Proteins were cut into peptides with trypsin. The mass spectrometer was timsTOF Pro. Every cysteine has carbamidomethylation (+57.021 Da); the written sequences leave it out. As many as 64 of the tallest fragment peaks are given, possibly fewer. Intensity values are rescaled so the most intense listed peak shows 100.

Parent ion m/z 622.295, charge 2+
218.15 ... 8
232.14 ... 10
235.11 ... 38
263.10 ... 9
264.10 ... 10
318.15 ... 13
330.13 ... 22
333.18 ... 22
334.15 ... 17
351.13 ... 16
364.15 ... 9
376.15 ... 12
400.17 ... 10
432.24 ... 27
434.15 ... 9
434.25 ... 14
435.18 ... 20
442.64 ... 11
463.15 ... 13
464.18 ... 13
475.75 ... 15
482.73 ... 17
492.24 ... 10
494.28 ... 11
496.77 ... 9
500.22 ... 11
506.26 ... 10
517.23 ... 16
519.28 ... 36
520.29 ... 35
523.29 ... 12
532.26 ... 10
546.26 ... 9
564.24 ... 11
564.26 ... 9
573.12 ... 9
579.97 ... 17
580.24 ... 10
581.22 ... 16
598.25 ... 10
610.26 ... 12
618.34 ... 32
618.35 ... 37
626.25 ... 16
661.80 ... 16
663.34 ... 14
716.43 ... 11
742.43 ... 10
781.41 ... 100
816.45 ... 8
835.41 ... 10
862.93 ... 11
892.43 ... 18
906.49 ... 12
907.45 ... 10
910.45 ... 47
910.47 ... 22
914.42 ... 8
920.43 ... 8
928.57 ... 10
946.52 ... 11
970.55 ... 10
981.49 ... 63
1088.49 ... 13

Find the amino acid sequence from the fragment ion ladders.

From precursor m/z 622.295 and charge 2+, the neutral mass comes to 1242.575 Da.

y fragments, read from the C-terminus, starting with one water and one proton (19.018):
y2 218.15: +199.13 = a gap, perhaps A + K
y3 333.18: +115.03 = D
y4 432.24: +99.06 = V
y5 519.28: +87.04 = S
y6 618.34: +99.06 = V
y7 781.41: +163.07 = Y
y8 910.45: +129.04 = E
y9 981.49: +71.04 = A
The last y ion falls 262.09 short of MH+, which corresponds to a gap, perhaps D + F, or M + M

Beginning at a proton (1.007), read the b ions from the N-terminus:
b2 263.10: +262.09 = a gap, perhaps D + F, or M + M
b 626.25: +363.15 = a gap, left open

What the steps support is (262.09 Da)AEYVSVD(199.13 Da); they leave the rest open.

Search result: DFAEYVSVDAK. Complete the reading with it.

262.09: DF, 262.095 by calculation
199.13: AK, 199.132 by calculation
Peptide mass: 1242.577 Da (calculated).

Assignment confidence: near certain, 99%
Explained peaks: 781.41 y7, 981.49 y9, 910.45 y8, 235.11 a2, 519.28 y5, 618.34 y6, 432.24 y4, 333.18 y3, 892.43 y8-H2O, 482.73 y9-NH3^2, 626.25 b5, 598.25 a5, 364.15 internal-AEY, 263.10 b2, 218.15 y2